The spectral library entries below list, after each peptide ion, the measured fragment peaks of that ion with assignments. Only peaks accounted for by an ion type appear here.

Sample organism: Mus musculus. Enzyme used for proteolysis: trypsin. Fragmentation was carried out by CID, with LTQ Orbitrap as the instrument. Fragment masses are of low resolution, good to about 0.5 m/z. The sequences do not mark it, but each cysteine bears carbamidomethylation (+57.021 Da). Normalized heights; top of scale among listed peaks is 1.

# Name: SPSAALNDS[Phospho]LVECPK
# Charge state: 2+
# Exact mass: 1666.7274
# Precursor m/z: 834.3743
peak|m/z|Rel. Int.|ion
1|404.26|0.215|y(3)+
2|405.17|0.052|y(3)+ isotope
3|414.15|0.066|b(5)+
4|509.21|0.146|b(6)-H2O+
5|515.14|0.050|y(4)-H2O+
6|527.36|0.088|b(6)+
7|533.19|0.200|y(4)+
8|534.23|0.032|y(4)+ isotope
9|632.27|0.111|y(5)+
10|641.38|0.040|b(7)+
11|698.88|0.058|y(12)++
12|742.34|0.127|y(13)++
13|745.34|0.062|y(6)+
14|785.36|1.000|parent-H3PO4++
15|912.23|0.109|y(7)+
16|913.19|0.038|y(7)+ isotope
17|929.37|0.068|y(8)-H3PO4+
18|938.31|0.050|b(10)-H3PO4+
19|1027.33|0.077|y(8)+
20|1037.42|0.074|b(11)-H3PO4+
21|1043.41|0.080|y(9)-H3PO4+
22|1117.37|0.082|b(11)-H2O+
23|1124.45|0.075|y(9)-NH3+
24|1135.37|0.065|b(11)+
25|1141.22|0.371|y(9)+
26|1142.39|0.116|y(9)+ isotope
27|1156.38|0.089|y(10)-H3PO4+
28|1166.28|0.047|b(12)-H3PO4+
29|1246.25|0.096|b(12)-H2O+
30|1247.26|0.050|b(12)-H2O+ isotope
31|1254.33|0.211|y(10)+
32|1255.52|0.099|y(10)+ isotope
33|1264.35|0.060|b(12)+
34|1265.31|0.046|b(12)+ isotope
35|1325.34|0.195|y(11)+
Confidence in the match: 0.99

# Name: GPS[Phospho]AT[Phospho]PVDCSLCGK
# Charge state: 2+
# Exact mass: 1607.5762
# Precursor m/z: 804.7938
peak|m/z|Rel. Int.|ion
1|295.16|0.078|b(4)-H3PO4+
2|364.25|0.043|y(3)+
3|476.18|0.220|b(5)-H3PO4+
4|564.28|0.040|y(5)+
5|644.23|0.056|y(11)++
6|671.12|0.023|b(6)+
7|672.12|0.103|b(7)-H3PO4+
8|673.24|0.018|b(7)-H3PO4+ isotope
9|724.27|0.155|y(6)+
10|725.24|0.019|y(6)+ isotope
11|755.77|1.000|parent-H3PO4++
12|787.24|0.044|b(8)-H3PO4+
13|839.20|0.126|y(7)+
14|885.30|0.072|b(8)+
15|1034.27|0.018|b(10)-H3PO4+
16|1035.40|0.566|y(9)+
17|1036.37|0.095|y(9)+ isotope
18|1118.53|0.042|y(10)-H3PO4+
19|1119.38|0.030|y(10)-H3PO4+ isotope
20|1198.38|0.099|y(10)-H2O+
21|1216.31|0.506|y(10)+
22|1217.32|0.072|y(10)+ isotope
23|1307.37|0.032|b(12)-H3PO4+
Confidence in the match: 0.99

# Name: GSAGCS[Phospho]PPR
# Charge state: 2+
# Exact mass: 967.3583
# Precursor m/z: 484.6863
peak|m/z|Rel. Int.|ion
1|198.10|0.022|b(3)-H2O+
2|273.03|0.091|b(4)+
3|369.22|0.265|y(3)+
4|370.15|0.041|y(3)+ isotope
5|412.61|0.590|y(7)++
6|433.10|0.058|b(5)+
7|435.47|0.395|parent-H3PO4++
8|438.37|0.119|y(4)-H3PO4+
9|475.90|1.000|parent-H2O++
10|502.07|0.068|b(6)-H3PO4+
11|536.27|0.181|y(4)+
12|537.18|0.054|y(4)+ isotope
13|696.27|0.225|y(5)+ or b(8)-H3PO4+
14|753.18|0.331|y(6)+
15|824.25|0.112|y(7)+
Confidence in the match: 0.99